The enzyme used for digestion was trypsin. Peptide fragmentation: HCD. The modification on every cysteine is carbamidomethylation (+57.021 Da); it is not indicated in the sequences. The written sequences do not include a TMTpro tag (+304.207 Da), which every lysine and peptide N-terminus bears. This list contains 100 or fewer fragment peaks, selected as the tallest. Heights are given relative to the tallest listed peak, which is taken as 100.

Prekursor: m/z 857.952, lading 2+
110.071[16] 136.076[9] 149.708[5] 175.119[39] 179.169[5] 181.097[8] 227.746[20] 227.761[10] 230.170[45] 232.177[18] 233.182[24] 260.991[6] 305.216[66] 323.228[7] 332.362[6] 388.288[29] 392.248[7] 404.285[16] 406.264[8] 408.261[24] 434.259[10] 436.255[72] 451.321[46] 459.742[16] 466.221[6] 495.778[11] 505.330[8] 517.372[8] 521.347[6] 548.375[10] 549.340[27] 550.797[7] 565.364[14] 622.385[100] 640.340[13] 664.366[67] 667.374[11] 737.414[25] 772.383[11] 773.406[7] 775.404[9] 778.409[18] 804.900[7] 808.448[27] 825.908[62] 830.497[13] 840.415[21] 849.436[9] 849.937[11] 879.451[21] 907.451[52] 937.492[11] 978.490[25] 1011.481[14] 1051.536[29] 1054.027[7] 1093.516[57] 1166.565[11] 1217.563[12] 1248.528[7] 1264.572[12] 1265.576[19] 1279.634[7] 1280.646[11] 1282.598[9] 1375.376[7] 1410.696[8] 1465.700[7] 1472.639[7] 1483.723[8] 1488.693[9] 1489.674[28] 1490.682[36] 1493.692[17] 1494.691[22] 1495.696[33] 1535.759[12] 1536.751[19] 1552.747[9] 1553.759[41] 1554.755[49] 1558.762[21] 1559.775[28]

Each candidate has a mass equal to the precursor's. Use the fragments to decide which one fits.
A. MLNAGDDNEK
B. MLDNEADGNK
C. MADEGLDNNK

B
Matched b and y ions per candidate: 6 for A, 16 for B and 5 for C.

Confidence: confident, 99%
Ion assignments: 451.321 is y1 +K; 565.364 is y2 +N; 622.385 is y3 +G; 737.414 is y4 +D; 808.448 is y5 +A; 937.492 is y6 +E; 1051.536 is y7 +N; 1166.565 is y8 +D; 436.255 is b1 +M; 549.340 is b2 +L; 664.366 is b3 +D; 778.409 is b4 +N; 907.451 is b5 +E; 978.490 is b6 +A; 1093.516 is b7 +D; 1264.572 is b9 +GN; 408.261 is a1; 521.347 is a2; 849.436 is prec-NH3++; 305.216 is intact tag; 849.937 is prec-NH3++ M+1